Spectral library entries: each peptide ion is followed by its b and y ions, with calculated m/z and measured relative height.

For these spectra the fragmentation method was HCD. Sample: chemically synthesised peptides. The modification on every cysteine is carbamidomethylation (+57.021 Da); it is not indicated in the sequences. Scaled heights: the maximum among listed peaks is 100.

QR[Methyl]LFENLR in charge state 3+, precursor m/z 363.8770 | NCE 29
mass=150.095, height=3 "b2^2+"; mass=175.119, height=69 "y1"; mass=206.637, height=4 "b3^2+"; mass=288.203, height=43 "y2"; mass=299.183, height=33 "b2"
mass=402.246, height=100 "y3"; mass=412.267, height=52 "b3"; mass=481.283, height=13 "y7^2+"; mass=531.289, height=65 "y4"; mass=559.335, height=29 "b4"
mass=678.357, height=21 "y5"; mass=688.378, height=9 "b5"; mass=791.441, height=11 "y6"; mass=802.421, height=2 "b6"

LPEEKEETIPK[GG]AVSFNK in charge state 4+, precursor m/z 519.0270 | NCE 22
mass=147.113, height=4 "y1"; mass=211.144, height=6 "b2"; mass=248.132, height=1 "y4^2+"; mass=261.156, height=4 "y2"; mass=297.666, height=4 "y5^2+"
mass=363.687, height=2 "b6^2+"; mass=408.224, height=9 "y3"; mass=428.208, height=2 "b7^2+"; mass=470.249, height=25 "b11^3+"; mass=478.732, height=12 "b8^2+"
mass=493.928, height=41 "b12^3+"; mass=495.256, height=65 "y4"; mass=502.780, height=60 "y8^2+"; mass=526.951, height=29 "b13^3+"; mass=535.274, height=22 "b9^2+"
mass=555.961, height=4 "b14^3+"; mass=559.322, height=3 "y9^2+"; mass=583.801, height=2 "b10^2+"; mass=594.325, height=49 "y5"; mass=597.324, height=3 "b5"
mass=609.846, height=1 "y10^2+"; mass=621.655, height=16 "y15^3+"; mass=642.998, height=1 "b16^3+"; mass=654.006, height=100 "y16^3+"; mass=665.362, height=31 "y6"
mass=704.870, height=9 "b11^2+"; mass=726.367, height=1 "b6"; mass=740.388, height=6 "b12^2+"; mass=855.409, height=2 "b7"; mass=907.500, height=1 "y7"
mass=956.457, height=13 "b8"; mass=1004.552, height=6 "y8"; mass=1069.541, height=8 "b9"

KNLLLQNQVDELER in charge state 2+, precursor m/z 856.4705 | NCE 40
mass=175.119, height=88 "y1"; mass=243.145, height=32 "b2"; mass=304.162, height=15 "y2"; mass=356.229, height=45 "b3"; mass=417.246, height=35 "y3"
mass=469.313, height=23 "b4"; mass=546.288, height=100 "y4"; mass=582.397, height=6 "b5"; mass=661.315, height=30 "y5"; mass=710.456, height=3 "b6"
mass=760.384, height=22 "y6"; mass=888.442, height=22 "y7"; mass=1002.485, height=39 "y8"; mass=1130.544, height=43 "y9"; mass=1243.628, height=63 "y10"
mass=1356.712, height=22 "y11"; mass=1469.796, height=7 "y12"; mass=1583.839, height=2 "y13"

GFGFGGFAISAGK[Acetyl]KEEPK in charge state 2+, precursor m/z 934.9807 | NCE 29
mass=147.113, height=10 "y1"; mass=205.097, height=14 "b2"; mass=244.166, height=76 "y2"; mass=262.119, height=36 "b3"; mass=373.208, height=5 "y3"
mass=409.187, height=2 "b4"; mass=466.208, height=6 "b5"; mass=502.251, height=9 "y4"; mass=523.230, height=9 "b6"; mass=600.335, height=2 "y11^2+"
mass=630.346, height=20 "y5"; mass=670.298, height=2 "b7"; mass=673.869, height=6 "y12^2+"; mass=702.380, height=12 "y13^2+"; mass=730.891, height=20 "y14^2+"
mass=741.336, height=11 "b8"; mass=800.451, height=9 "y6"; mass=804.425, height=16 "y15^2+"; mass=813.402, height=3 "b16^2+"; mass=832.936, height=19 "y16^2+"
mass=854.420, height=8 "b9"; mass=857.473, height=29 "y7"; mass=928.510, height=27 "y8"; mass=1015.542, height=100 "y9"; mass=1128.626, height=46 "y10"
mass=1199.663, height=48 "y11"; mass=1346.731, height=12 "y12"; mass=1403.753, height=9 "y13"; mass=1460.774, height=20 "y14"; mass=1496.753, height=3 "b15"
mass=1625.796, height=13 "b16"

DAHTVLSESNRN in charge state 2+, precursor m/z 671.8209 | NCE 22
mass=289.162, height=2 "y2"; mass=324.130, height=44 "b3"; mass=403.205, height=4 "y3"; mass=425.178, height=34 "b4"; mass=490.237, height=15 "y4"
mass=524.246, height=45 "b5"; mass=578.789, height=100 "y10^2+"; mass=605.794, height=35 "b11^2+"; mass=614.307, height=29 "y11^2+"; mass=619.279, height=16 "y5"
mass=637.330, height=39 "b6"; mass=706.311, height=55 "y6"; mass=724.362, height=8 "b7"; mass=819.396, height=69 "y7"; mass=853.405, height=6 "b8"
mass=918.464, height=31 "y8"; mass=940.437, height=2 "b9"; mass=1019.512, height=33 "y9"

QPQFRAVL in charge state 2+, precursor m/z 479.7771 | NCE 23
mass=132.102, height=100 "y1"; mass=226.119, height=3 "b2"; mass=231.170, height=21 "y2"; mass=302.207, height=3 "y3"; mass=367.221, height=15 "y6^2+"
mass=414.230, height=19 "b7^2+"; mass=415.748, height=23 "y7^2+"; mass=458.309, height=48 "y4"; mass=605.377, height=61 "y5"; mass=733.436, height=50 "y6"
mass=830.488, height=5 "y7"

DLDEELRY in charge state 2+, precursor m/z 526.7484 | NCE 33
mass=182.081, height=27 "y1"; mass=229.118, height=26 "b2"; mass=338.182, height=12 "y2"; mass=344.145, height=10 "b3"; mass=451.266, height=29 "y3"
mass=580.309, height=29 "y4"; mass=709.352, height=31 "y5"; mass=824.378, height=100 "y6"

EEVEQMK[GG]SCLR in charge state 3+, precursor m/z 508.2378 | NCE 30
mass=175.119, height=10 "y1"; mass=259.092, height=9 "b2"; mass=288.203, height=7 "y2"; mass=358.161, height=2 "b3"; mass=389.205, height=24 "y5^2+"
mass=448.234, height=19 "y3"; mass=454.726, height=22 "y6^2+"; mass=487.203, height=1 "b4"; mass=518.755, height=6 "y7^2+"; mass=535.266, height=100 "y4"
mass=583.276, height=7 "y8^2+"; mass=632.810, height=8 "y9^2+"; mass=777.404, height=18 "y5"; mass=908.444, height=13 "y6"; mass=1036.503, height=4 "y7"

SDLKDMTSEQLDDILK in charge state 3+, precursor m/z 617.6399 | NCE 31
mass=147.113, height=48 "y1"; mass=203.066, height=43 "b2"; mass=260.197, height=48 "y2"; mass=316.150, height=13 "b3"; mass=345.660, height=1 "b6^2+"
mass=358.713, height=6 "y6^2+"; mass=373.281, height=21 "y3"; mass=396.184, height=7 "b7^2+"; mass=422.742, height=6 "y7^2+"; mass=439.700, height=3 "b8^2+"
mass=444.245, height=5 "b4"; mass=488.308, height=28 "y4"; mass=504.221, height=9 "b9^2+"; mass=530.780, height=1 "y9^2+"; mass=559.272, height=20 "b5"
mass=568.250, height=10 "b10^2+"; mass=581.304, height=1 "y10^2+"; mass=603.335, height=92 "y5"; mass=624.792, height=1 "b11^2+"; mass=690.313, height=27 "b6"
mass=704.337, height=1 "y12^2+"; mass=716.419, height=100 "y6"; mass=768.385, height=5 "y13^2+"; mass=791.360, height=24 "b7"; mass=824.927, height=6 "y14^2+"
mass=844.477, height=45 "y7"; mass=878.392, height=16 "b8"; mass=973.520, height=13 "y8"; mass=1007.435, height=11 "b9"; mass=1060.552, height=9 "y9"
mass=1135.494, height=7 "b10"; mass=1161.600, height=2 "y10"; mass=1407.667, height=2 "y12"; mass=1478.631, height=1 "b13"